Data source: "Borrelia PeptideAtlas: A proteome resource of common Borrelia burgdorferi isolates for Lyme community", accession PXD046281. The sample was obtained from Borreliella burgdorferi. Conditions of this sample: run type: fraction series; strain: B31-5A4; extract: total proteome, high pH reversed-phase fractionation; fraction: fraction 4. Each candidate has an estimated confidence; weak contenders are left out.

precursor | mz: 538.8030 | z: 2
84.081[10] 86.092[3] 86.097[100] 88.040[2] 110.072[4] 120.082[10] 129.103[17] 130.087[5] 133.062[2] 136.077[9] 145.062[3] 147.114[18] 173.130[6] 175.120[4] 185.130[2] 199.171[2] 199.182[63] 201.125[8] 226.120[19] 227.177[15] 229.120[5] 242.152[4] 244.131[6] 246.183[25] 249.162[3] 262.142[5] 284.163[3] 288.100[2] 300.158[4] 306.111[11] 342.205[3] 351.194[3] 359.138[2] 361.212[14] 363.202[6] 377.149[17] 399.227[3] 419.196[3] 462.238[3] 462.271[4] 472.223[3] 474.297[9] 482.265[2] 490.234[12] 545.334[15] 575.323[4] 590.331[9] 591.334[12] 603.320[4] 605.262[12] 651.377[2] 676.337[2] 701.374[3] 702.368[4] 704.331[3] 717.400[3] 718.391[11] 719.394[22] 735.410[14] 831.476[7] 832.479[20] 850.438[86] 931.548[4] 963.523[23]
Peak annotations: 147.114 (y1) | 262.142 (y2) | 361.212 (y3) | 474.297 (y4) | 377.149 (b3) | 490.234 (b4) | 603.320 (b5) | 129.103 (y1-H2O) | 130.087 (y1-NH3) | 244.131 (y2-H2O) | 359.138 (b3-H2O) | 472.223 (b4-H2O) | 88.040 (a1) | 462.238 (a4) | 575.323 (a5) | 84.081 (imm K-NH3) | 86.097 (imm L/I) | 120.082 (imm F)
Best candidate: N(+0.98)NFIILVN(+0.98)K
Est. probability: 0.60
Close rivals: NN(+0.98)FIILVN(+0.98)K (confidence 0.40)